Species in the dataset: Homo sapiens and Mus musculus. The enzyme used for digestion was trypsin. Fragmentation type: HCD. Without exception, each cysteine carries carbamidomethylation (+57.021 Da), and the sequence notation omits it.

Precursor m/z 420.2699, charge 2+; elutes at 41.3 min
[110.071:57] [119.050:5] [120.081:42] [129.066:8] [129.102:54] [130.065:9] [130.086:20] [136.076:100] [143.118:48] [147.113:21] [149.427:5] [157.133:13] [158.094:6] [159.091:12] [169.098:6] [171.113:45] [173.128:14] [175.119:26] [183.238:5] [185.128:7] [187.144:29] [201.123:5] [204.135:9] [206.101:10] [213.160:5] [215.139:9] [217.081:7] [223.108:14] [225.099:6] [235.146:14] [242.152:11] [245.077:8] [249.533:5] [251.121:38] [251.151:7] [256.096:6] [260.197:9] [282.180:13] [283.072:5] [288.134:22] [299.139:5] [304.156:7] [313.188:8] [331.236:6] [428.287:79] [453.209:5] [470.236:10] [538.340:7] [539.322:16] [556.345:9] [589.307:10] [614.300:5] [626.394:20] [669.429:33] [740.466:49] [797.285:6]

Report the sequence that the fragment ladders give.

At charge 2+, a precursor m/z of 420.2699 gives a neutral mass of 838.525 Da.

For the y series, read from the C-terminus and start from water plus a proton (19.018):
y1 147.113: +128.095 = K
y2 260.197: +113.084 = L/I
y3 331.236: +71.039 = A
y4 428.287: +97.051 = P
y5 556.345: +128.058 = Q
y6 669.429: +113.084 = L/I
y7 740.466: +71.037 = A
Final y -> MH+: 99.07 = V

We match the spectrum to VALQPALK, calculated mass 838.528 Da. The ladders do not distinguish L from I.

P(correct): 99%
Fragment ions: {"y1+": 147.11, "y2+": 260.20, "y3+": 331.24, "y4+": 428.29, "y5+": 556.35, "y6+": 669.43, "y7+": 740.47, "b2+": 171.11, "y1-H2O+": 129.10, "y1-NH3+": 130.09, "y5-NH3+": 539.32, "a2+": 143.12, "internal-PAL": 282.18, "internal-ALQ": 313.19}